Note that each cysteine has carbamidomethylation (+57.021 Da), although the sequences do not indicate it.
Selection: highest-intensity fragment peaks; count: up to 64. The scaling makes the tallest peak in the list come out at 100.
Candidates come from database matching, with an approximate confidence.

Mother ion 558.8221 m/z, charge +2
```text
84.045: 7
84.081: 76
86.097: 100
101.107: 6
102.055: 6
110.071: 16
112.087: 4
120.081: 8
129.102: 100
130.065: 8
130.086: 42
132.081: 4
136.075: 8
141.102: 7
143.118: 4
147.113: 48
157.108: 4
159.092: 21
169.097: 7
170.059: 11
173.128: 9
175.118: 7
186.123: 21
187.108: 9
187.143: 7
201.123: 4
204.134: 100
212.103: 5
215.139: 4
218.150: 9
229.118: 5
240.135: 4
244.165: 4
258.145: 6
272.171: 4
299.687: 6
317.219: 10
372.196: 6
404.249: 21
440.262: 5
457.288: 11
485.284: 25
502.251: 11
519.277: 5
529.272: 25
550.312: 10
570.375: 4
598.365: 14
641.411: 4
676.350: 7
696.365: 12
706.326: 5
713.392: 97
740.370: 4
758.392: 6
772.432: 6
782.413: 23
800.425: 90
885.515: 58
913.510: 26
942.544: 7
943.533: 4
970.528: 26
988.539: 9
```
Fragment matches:
m/z 147.113: y1+
m/z 204.134: y2+
m/z 317.219: y3+
m/z 404.249: y4+
m/z 519.277: y5+
m/z 372.196: b3+
m/z 485.284: b4+
m/z 598.365: b5+
m/z 299.687: b5++
m/z 713.392: b6+
m/z 800.425: b7+
m/z 913.510: b8+
m/z 970.528: b9+
m/z 129.102: y1-H2O+
m/z 130.086: y1-NH3+
m/z 186.123: y2-H2O+
m/z 187.108: y2-NH3+
m/z 502.251: y5-NH3+
m/z 696.365: b6-NH3+
m/z 782.413: b7-H2O+
m/z 457.288: a4+
m/z 570.375: a5+
m/z 772.432: a7+
m/z 885.515: a8+
m/z 550.312: parent-NH3++
m/z 173.128: int(SI-CO)
m/z 201.123: int(SI)
m/z 229.118: int(LD)
m/z 240.135: int(SIG-H2O)
m/z 258.145: int(SIG)
m/z 84.081: imm. K-NH3
m/z 86.097: imm. L/I
m/z 101.107: imm. K
m/z 112.087: imm. R-NH3
Candidates: {"RTNILDSIGK": 0.99}
Calculated monoisotopic mass: 1115.6299 Da | From protein: NDRG1 (MEDL_17547, A0A8S3R4N5) | Position in protein: 222-231 | Organism: Mytilus edulis | Neutral mass: 1115.630 Da

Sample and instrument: The sample originates from Mytilus edulis. Recorded for this sample: material: digestive gland mitochondria; extract: phosphoprotein enrichment; treatment: hypoxia-reoxygenation (10 min anoxia, 15 min reoxygenation). Enzyme: trypsin. MS instrument: Q Exactive.